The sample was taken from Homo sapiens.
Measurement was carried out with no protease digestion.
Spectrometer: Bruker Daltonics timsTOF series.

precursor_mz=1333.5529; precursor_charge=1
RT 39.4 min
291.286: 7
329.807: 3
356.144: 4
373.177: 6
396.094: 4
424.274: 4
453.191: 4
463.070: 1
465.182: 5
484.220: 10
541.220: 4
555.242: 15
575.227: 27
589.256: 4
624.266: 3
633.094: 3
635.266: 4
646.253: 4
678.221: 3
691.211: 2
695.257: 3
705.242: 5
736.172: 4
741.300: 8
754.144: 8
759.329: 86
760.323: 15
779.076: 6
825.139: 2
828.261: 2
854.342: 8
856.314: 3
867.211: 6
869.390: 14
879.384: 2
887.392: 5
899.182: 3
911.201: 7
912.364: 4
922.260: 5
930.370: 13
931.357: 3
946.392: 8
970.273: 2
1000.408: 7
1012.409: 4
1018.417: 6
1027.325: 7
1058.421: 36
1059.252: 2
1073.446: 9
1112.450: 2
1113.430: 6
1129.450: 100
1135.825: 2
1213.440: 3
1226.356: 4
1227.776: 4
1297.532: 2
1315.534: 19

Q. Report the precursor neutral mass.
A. Result 1332.546 Da; calc: (m/z − 1.00728) × 1.

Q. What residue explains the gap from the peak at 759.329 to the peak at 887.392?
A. The observed gap, 128.063, agrees with the residue mass of glutamine (Q), 128.059.

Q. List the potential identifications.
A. MEWQPEEQAW (confidence 99%)

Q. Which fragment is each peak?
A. b(9) at 1129.450 | y(6) at 759.329 | b(8) at 1058.421 | b(4) at 575.227 | p-18 at 1315.534 | y(6) isotope at 760.323 | int(PEEQA) at 555.242 | y(7)-18 at 869.390 | b(7) at 930.370 | y(8) at 1073.446 | y(6)-18 at 741.300 | y(7) at 887.392 | int(PEE) at 356.144 | b(7)-18 at 912.364 | b(9)-17 at 1112.450

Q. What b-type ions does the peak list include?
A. b4, b7, b8 and b9.

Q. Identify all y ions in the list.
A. y6, y7 and y8.